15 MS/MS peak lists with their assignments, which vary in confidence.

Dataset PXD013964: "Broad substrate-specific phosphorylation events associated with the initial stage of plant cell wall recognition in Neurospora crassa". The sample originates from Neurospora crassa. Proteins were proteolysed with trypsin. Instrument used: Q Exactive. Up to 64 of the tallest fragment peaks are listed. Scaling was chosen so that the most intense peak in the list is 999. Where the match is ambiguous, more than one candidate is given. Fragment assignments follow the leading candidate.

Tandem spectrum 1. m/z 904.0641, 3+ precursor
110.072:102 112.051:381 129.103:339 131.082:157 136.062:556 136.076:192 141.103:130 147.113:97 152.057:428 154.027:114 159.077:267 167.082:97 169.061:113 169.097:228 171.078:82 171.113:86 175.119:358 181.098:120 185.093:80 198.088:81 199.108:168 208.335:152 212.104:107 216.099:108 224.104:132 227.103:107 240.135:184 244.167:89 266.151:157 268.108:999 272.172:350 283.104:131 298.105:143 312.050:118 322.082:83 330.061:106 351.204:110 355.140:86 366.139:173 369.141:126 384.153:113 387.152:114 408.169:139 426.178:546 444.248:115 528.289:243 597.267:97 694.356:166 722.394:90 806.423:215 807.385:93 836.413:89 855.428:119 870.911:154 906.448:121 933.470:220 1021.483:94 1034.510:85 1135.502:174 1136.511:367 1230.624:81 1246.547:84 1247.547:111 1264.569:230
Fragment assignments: 175.119 (y1), 836.413 (y8), 933.470 (y9), 1034.510 (y10), 1230.624 (y12), 169.061 (b2-H2O), 283.104 (b3-H2O), 384.153 (b4-H2O), 159.077 (a2), 110.072 (imm(H))
Call: EGNTDPSSTSHPTS(ph)PVTPTSASSLDR selected as M+2
Probability: 30%
Close rivals: EGNTDPS(ph)STSHPTSPVTPTSASSLDR selected as M+2 [5%]; EGNTDPSSTS(ph)HPTSPVTPTSASSLDR selected as M+2 [5%]; EGNTDPSS(ph)TSHPTSPVTPTSASSLDR selected as M+2 [5%]
The peaks do not settle the modification site.

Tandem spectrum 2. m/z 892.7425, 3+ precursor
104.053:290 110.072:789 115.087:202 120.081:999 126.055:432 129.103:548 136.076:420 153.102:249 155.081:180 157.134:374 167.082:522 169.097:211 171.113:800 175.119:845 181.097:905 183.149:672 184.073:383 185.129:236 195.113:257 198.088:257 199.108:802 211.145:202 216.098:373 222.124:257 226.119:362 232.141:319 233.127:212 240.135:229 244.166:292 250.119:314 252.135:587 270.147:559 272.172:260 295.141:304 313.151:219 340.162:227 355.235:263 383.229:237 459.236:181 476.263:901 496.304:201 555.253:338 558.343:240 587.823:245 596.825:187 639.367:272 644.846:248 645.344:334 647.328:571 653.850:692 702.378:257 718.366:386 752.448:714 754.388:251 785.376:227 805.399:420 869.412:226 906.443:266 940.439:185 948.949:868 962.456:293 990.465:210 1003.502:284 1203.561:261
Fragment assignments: 175.119 (y1), 496.304 (y4), 754.388 (y6), 869.412 (y7), 785.376 (y14^2+), 948.949 (y17^2+), 185.129 (b2), 383.229 (b4), 940.439 (y17-NH3^2+), 990.465 (y18-H3PO4^2+), 157.134 (a2), 355.235 (a4), 226.119 (int. GPA), 252.135 (int. APT-H2O), 270.147 (int. APT), 295.141 (int. PTN-H2O), 313.151 (int. PTN), 110.072 (imm(H)), 120.081 (imm(F))
Call: IAPTNTT(ph)PTEGRGPAFDDEELHAR selected as M+1
Probability: 85%
Close rivals: nothing close
PTMs: phosphorylation on T7; Bond coverage: 8 of 23; Species: Neurospora crassa

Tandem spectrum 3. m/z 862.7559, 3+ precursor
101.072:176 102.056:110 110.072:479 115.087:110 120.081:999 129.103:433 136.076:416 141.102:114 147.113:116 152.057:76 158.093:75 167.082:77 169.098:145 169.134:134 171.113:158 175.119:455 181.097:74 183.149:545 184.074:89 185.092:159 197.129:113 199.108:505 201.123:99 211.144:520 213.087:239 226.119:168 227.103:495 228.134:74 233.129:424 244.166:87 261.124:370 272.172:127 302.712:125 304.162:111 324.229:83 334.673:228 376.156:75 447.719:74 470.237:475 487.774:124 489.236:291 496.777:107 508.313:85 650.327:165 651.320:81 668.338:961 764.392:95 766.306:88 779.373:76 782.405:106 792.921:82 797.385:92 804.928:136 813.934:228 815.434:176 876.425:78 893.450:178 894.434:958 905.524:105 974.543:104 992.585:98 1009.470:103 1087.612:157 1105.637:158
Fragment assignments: 175.119 (y1), 304.162 (y2), 766.306 (y6), 211.144 (b2), 324.229 (b3), 905.524 (b8), 496.777 (b9^2+), 1105.637 (b10), 158.093 (y1-NH3), 470.237 (y4-H3PO4), 668.338 (y6-H3PO4), 334.673 (y6-H3PO4^2+), 797.385 (y7-H3PO4), 894.434 (y8-H3PO4), 447.719 (y8-H3PO4^2+), 1009.470 (y9-H3PO4), 508.313 (b5-H2O), 974.543 (b9-H2O), 487.774 (b9-H2O^2+), 1087.612 (b10-H2O), 183.149 (a2), 171.113 (int. PT-CO), 181.097 (int. PT-H2O), 185.092 (int. DP-CO), 199.108 (int. PT), 201.123 (int. SL), 213.087 (int. DP), 227.103 (int. PE), 233.129 (int. PY-CO), 261.124 (int. PY), 489.236 (int. PYID), 102.056 (imm(E)), 110.072 (imm(H)), 136.076 (imm(Y))
Call: PLITTIHESLPYIDPEPTPS(ph)ER selected as M+1
Probability: 55%
Close rivals: PLITTIHESLPYIDPEPT(ph)PSER selected as M+1 [10%]
The peaks do not settle the modification site.

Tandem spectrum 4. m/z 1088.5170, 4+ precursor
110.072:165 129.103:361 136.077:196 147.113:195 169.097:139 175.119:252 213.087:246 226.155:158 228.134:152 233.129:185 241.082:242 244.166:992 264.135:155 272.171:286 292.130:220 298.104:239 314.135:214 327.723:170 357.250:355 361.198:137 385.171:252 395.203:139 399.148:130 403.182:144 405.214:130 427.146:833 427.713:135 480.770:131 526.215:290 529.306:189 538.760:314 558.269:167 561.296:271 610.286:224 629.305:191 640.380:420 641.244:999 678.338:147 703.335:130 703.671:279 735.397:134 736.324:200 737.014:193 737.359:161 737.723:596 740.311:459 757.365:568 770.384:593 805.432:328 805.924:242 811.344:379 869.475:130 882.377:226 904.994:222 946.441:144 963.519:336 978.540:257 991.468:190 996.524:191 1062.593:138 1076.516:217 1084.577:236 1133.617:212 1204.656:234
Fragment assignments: 175.119 (y1), 272.171 (y2), 640.380 (y6), 1076.516 (y10), 538.760 (y10^2+), 740.311 (b7), 978.540 (y10-H3PO4), 110.072 (imm(H)), 136.077 (imm(Y))
Call: TAS(ph)LLSSEPEAESYPFPRTGVHYAQPYLTPATS(ph)PLSAPR selected as M+2
Probability: 10%
Close rivals: T(ph)ASLLSSEPEAESYPFPRTGVHYAQPYLTPATS(ph)PLSAPR selected as M+2 [10%]; TASLLS(ph)SEPEAESYPFPRTGVHYAQPYLTPATS(ph)PLSAPR selected as M+2 [5%]; TASLLSSEPEAESYPFPRTGVHYAQPYLT(ph)PATS(ph)PLSAPR selected as M+2 [5%]
The peaks do not settle the modification site.

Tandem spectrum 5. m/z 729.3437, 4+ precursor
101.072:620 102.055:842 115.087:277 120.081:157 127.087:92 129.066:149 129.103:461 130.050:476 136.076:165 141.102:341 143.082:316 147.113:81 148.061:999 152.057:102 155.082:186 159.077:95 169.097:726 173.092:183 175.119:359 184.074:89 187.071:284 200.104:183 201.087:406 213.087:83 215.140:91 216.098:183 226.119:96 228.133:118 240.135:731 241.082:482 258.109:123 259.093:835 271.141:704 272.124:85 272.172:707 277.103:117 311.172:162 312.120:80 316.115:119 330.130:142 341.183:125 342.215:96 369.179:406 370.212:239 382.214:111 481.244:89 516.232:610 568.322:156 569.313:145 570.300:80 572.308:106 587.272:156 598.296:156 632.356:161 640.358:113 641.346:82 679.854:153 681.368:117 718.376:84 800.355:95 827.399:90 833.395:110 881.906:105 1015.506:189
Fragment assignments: nothing assigned
Call: not identified

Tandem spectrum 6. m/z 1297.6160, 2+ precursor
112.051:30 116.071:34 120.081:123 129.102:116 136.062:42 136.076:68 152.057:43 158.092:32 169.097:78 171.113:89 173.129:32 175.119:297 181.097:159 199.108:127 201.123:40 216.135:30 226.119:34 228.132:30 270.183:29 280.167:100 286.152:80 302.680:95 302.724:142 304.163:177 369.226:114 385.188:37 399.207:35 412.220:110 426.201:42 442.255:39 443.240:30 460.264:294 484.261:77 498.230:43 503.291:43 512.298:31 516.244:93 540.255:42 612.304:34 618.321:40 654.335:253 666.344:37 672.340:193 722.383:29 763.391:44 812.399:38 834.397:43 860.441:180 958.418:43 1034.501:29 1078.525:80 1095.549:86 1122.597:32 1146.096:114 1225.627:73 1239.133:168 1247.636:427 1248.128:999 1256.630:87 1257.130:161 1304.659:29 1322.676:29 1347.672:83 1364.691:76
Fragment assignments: 175.119 (y1), 304.163 (y2), 460.264 (y3), 672.340 (y5), 158.092 (y1-NH3), 286.152 (y2-H2O), 442.255 (y3-H2O), 443.240 (y3-NH3), 654.335 (y5-H2O), 812.399 (y7-H3PO4), 1095.549 (y10-H3PO4), 1364.691 (y13-H3PO4), 385.188 (b4-H2O), 484.261 (b5-H2O), 1247.636 (precursor-H3PO4^2+), 228.132 (int. LGG), 412.220 (int. PTVN), 498.230 (int. PDRE), 120.081 (imm(F)), 1248.128 (precursor-H3PO4^2+ isotope)
Call: GFPTVNTLGGWPTAPSVGT(ph)PDRER selected as M+2
Probability: 85%
Close rivals: GFPTVNTLGGWPTAPS(ph)VGTPDRER selected as M+2 [5%]
The peaks do not settle the modification site.
PTMs: phosphorylation on T19; Bond coverage: 4 of 23; Species: Neurospora crassa

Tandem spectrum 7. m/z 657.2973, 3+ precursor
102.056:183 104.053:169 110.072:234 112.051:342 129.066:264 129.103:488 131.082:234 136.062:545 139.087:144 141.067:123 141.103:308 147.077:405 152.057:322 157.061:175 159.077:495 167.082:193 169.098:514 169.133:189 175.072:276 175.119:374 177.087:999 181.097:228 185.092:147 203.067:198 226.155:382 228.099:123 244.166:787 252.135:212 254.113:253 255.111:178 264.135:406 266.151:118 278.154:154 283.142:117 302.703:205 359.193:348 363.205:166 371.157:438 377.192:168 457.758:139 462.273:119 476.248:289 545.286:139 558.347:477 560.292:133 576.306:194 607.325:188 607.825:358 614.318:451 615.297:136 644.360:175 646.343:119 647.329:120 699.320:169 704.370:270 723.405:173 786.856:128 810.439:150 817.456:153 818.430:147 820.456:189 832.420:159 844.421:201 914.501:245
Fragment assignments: 244.166 (y2), 359.193 (y3), 614.318 (y6), 810.439 (y8), 203.067 (b2), 129.103 (y1-H2O), 226.155 (y2-H2O), 175.072 (a2)
Call: SDSSAPAT(ph)PPPAPVPSADPK selected as M+1
Probability: 45%
Close rivals: SDSS(ph)APATPPPAPVPSADPK selected as M+1 [10%]; SDS(ph)SAPATPPPAPVPSADPK selected as M+1 [5%]
The peaks do not settle the modification site.

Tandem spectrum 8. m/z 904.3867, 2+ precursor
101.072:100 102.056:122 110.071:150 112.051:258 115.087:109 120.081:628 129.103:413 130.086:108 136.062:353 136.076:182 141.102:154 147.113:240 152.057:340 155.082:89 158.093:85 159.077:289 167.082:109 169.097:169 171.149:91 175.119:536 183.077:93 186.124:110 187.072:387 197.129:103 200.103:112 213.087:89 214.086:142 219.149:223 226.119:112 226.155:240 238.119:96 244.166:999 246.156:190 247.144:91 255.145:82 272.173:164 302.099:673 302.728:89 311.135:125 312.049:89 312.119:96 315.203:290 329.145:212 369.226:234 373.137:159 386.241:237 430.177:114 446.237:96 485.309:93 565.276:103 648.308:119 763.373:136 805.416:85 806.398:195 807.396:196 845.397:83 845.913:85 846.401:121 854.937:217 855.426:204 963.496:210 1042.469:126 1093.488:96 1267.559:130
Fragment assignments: 175.119 (y1), 246.156 (y2), 446.237 (y4), 200.103 (b2), 329.145 (b3), 158.093 (y1-NH3), 1093.488 (y11-H3PO4), 1267.559 (y13-H3PO4), 183.077 (b2-NH3), 311.135 (b3-H2O), 312.119 (b3-NH3), 101.072 (a1), 102.056 (imm(E)), 120.081 (imm(F))
Call: QAELSSFSAAS(ph)SDAEAR selected as M+1
Probability: 30%
Close rivals: QAELSSFS(ph)AASSDAEAR selected as M+1 [25%]; QAELSSFSAASS(ph)DAEAR selected as M+1 [25%]; QAELSS(ph)FSAASSDAEAR selected as M+1 [5%]
The peaks do not settle the modification site.
Species: Neurospora crassa

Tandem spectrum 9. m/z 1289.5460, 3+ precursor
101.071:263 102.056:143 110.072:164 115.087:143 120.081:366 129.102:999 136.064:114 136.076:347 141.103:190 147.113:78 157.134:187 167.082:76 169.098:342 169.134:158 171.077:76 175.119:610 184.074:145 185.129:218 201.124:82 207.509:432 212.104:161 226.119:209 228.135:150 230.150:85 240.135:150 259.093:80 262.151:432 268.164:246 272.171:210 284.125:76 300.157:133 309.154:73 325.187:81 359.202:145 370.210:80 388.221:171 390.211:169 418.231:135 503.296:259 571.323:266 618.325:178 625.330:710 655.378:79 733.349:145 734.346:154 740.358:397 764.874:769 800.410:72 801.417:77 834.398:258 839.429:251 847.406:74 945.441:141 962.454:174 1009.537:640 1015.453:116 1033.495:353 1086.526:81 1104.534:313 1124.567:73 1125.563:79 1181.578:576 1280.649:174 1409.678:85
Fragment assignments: 175.119 (y1), 262.151 (y2), 625.330 (y5), 740.358 (y6), 839.429 (y7), 1009.537 (y9), 1124.567 (y10), 1181.578 (y11), 1280.649 (y12), 1409.678 (y13), 834.398 (y15^2+), 230.150 (b2), 388.221 (b4), 655.378 (b7), 300.157 (b3-NH3), 370.210 (b4-H2O), 1104.534 (b11-NH3), 240.135 (int. APA), 268.164 (int. PAV), 102.056 (imm(E)), 110.072 (imm(H)), 136.076 (imm(Y)), 1125.563 (y10 isotope)
Call: KTSAPAVVDDHES(ph)EYEEDDEEEVGDGLVDSYISR selected as M+2
Probability: 55%
Close rivals: KTSAPAVVDDHESEY(ph)EEDDEEEVGDGLVDSYISR selected as M+2 [35%]
The peaks do not settle the modification site.
Species: Neurospora crassa

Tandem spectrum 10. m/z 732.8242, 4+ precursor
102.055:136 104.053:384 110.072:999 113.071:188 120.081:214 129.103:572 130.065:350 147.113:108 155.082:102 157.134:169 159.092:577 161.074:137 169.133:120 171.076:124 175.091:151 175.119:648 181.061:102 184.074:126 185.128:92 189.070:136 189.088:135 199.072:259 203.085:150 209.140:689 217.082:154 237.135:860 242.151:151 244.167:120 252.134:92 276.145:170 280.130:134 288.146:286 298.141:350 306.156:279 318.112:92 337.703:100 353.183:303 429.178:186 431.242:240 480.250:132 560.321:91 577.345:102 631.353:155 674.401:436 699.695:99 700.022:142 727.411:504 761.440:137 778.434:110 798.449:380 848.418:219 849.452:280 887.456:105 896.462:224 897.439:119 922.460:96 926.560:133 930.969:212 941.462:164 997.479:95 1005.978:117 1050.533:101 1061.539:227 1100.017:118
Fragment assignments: 175.119 (y1), 560.321 (y5), 631.353 (y6), 849.452 (y8), 1061.539 (y10), 217.082 (b2), 848.418 (y16-H3PO4^2+), 941.462 (y17-H3PO4^2+), 1005.978 (y18-H3PO4^2+), 1100.017 (y20-H3PO4^2+), 199.072 (b2-H2O), 298.141 (b3-H2O), 429.178 (b4-H2O), 102.055 (a1), 189.088 (a2), 242.151 (int. ALG), 318.112 (int. GME), 104.053 (imm(M)), 110.072 (imm(H)), 120.081 (imm(F)), 159.092 (imm(W))
Call: ESVMALGMEWTNGRHS(ph)PDAFANLSAR selected as M+1
Probability: 55%
Close rivals: ESVMALGMEWT(ph)NGRHSPDAFANLSAR selected as M+1 [35%]
The peaks do not settle the modification site.
Species: Neurospora crassa

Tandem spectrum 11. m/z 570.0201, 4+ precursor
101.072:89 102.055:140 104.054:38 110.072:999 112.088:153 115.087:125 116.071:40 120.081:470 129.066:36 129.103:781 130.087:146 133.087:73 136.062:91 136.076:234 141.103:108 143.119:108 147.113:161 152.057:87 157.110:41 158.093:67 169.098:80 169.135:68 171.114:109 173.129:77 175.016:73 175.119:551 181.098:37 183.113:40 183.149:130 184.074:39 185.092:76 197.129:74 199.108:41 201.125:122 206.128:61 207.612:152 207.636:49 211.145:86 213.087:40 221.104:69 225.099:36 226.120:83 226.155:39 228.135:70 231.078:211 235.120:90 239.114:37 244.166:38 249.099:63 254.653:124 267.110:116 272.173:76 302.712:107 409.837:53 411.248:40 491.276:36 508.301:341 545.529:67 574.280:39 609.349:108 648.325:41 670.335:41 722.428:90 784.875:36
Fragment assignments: 175.119 (y1), 411.248 (y3), 206.128 (y3^2+), 508.301 (y4), 254.653 (y4^2+), 609.349 (y5), 722.428 (y6), 267.110 (b2), 157.110 (y1-H2O), 158.093 (y1-NH3), 491.276 (y4-NH3), 249.099 (b2-H2O), 784.875 (b14-H3PO4^2+), 102.055 (a1), 239.114 (a2), 110.072 (imm(H)), 112.088 (imm(R-NH3))
Call: EHTRS(ph)SAGRNS(ph)PLLTPHVR selected as M+2
Probability: 30%
Close rivals: EHTRSS(ph)AGRNS(ph)PLLTPHVR selected as M+2 [30%]; EHT(ph)RSSAGRNS(ph)PLLTPHVR selected as M+2 [20%]; EHTRS(ph)S(ph)AGRNSPLLTPHVR selected as M+2 [5%]
The peaks do not settle the modification site.
Species: Neurospora crassa

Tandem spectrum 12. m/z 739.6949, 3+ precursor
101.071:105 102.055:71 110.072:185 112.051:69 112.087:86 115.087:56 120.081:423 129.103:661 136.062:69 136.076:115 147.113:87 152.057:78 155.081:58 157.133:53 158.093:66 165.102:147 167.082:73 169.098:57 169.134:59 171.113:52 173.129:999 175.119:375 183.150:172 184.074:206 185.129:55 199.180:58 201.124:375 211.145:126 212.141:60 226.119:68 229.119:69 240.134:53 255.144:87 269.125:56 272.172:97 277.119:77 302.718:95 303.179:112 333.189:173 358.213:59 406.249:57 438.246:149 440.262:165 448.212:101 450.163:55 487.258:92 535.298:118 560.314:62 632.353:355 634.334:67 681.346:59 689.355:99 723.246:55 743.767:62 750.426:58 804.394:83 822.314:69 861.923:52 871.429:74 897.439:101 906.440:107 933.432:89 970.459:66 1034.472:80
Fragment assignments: 175.119 (y1), 861.923 (y18^2+), 897.439 (y19^2+), 906.440 (b10), 871.429 (b18^2+), 158.093 (y1-NH3), 102.055 (imm(E)), 110.072 (imm(H)), 112.087 (imm(R-NH3))
Call: LKT(ph)AAAGAAAAHDSLKSPGENR selected as M+1
Probability: 20%
Close rivals: LKT(ph)AAAGAAAAHDSLKSPGEN(deam)R [10%]; LKTAAAGAAAAHDSLKS(ph)PGENR selected as M+1 [5%]

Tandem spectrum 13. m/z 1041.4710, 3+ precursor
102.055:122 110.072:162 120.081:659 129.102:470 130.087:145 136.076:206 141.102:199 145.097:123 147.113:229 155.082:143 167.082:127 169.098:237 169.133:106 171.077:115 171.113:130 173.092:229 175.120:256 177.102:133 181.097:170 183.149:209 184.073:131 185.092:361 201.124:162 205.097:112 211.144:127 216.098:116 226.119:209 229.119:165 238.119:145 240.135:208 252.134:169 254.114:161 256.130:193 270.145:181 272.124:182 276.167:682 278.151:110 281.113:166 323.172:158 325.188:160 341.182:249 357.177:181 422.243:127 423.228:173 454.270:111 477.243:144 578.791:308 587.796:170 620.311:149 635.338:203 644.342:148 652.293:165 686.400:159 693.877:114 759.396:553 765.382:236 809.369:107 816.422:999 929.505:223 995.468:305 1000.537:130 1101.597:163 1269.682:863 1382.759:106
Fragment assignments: 147.113 (y1), 423.228 (y3), 652.293 (y6), 765.382 (y7), 995.468 (y18^2+), 173.092 (b2), 129.102 (y1-H2O), 130.087 (y1-NH3), 155.082 (b2-H2O), 256.130 (b3-H2O), 357.177 (b4-H2O), 145.097 (a2), 102.055 (imm(E)), 120.081 (imm(F))
Call: ATTTSTSTTVT(ph)PPRVEDDLGMDLGGDFEK selected as M+1
Probability: 20%
Close rivals: ATTTSTS(ph)TTVTPPRVEDDLGMDLGGDFEK selected as M+1 [10%]; ATTTS(ph)TSTTVTPPRVEDDLGMDLGGDFEK selected as M+1 [5%]; ATTTST(ph)STTVTPPRVEDDLGMDLGGDFEK selected as M+1 [5%]
The peaks do not settle the modification site.

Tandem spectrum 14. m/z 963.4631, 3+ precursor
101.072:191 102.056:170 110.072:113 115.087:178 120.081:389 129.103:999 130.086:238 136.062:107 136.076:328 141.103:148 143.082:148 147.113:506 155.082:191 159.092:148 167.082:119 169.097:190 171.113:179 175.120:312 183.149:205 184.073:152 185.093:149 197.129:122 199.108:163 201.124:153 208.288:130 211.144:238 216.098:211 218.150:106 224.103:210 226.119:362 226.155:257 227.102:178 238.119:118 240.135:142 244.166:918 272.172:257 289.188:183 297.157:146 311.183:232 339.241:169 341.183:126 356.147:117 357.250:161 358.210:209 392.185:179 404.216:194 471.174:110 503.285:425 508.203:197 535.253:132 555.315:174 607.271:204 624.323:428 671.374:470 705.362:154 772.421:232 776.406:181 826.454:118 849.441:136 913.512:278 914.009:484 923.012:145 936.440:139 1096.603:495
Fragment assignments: 147.113 (y1), 503.285 (y5), 671.374 (y7), 772.421 (y8), 1096.603 (y12), 171.113 (b2), 129.103 (y1-H2O), 130.086 (y1-NH3), 240.135 (b3-H2O), 297.157 (b4-H2O), 102.056 (imm(E)), 159.092 (imm(W))
Call: LGSGPTEAEEWPLKS(ph)EPGAVTPAPSATK selected as M+1
Probability: 45%
Close rivals: LGS(ph)GPTEAEEWPLKSEPGAVTPAPSATK selected as M+1 [10%]
The peaks do not settle the modification site.

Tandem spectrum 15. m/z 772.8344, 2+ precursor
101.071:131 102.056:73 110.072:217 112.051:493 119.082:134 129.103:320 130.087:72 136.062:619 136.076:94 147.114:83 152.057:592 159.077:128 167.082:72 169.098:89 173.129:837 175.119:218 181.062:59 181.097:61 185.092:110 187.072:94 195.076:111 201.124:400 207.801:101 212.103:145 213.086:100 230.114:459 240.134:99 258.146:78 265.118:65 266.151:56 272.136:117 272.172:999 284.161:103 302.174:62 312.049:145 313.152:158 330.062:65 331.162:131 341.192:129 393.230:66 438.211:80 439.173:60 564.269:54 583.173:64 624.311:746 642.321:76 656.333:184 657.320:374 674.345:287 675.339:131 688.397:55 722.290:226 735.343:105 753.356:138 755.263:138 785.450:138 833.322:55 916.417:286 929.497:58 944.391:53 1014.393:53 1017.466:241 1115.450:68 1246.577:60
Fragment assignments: 175.119 (y1), 272.172 (y2), 439.173 (y3), 722.290 (y6), 1014.393 (y8), 1115.450 (y9), 201.124 (b2), 302.174 (b3), 341.192 (y3-H3PO4), 624.311 (y6-H3PO4), 753.356 (y7-H3PO4), 833.322 (y7-H2O), 916.417 (y8-H3PO4), 1017.466 (y9-H3PO4), 1246.577 (y11-H3PO4), 284.161 (b3-H2O), 173.129 (a2), 159.077 (int. AD-CO), 169.098 (int. PA), 187.072 (int. AD), 212.103 (int. TQ-H2O), 230.114 (int. TQ), 265.118 (int. TY), 313.152 (int. TQT-H2O), 331.162 (int. TQT), 101.071 (imm(Q)), 102.056 (imm(E)), 136.076 (imm(Y))
Call: TVTQTYEPADS(ph)PR
Probability: 99%
Close rivals: nothing close
PTMs: phosphorylation on S11; Precursor error: -0.9 ppm; Bond coverage: 8 of 12; Species: Neurospora crassa; Specificity: one end was not made by the enzyme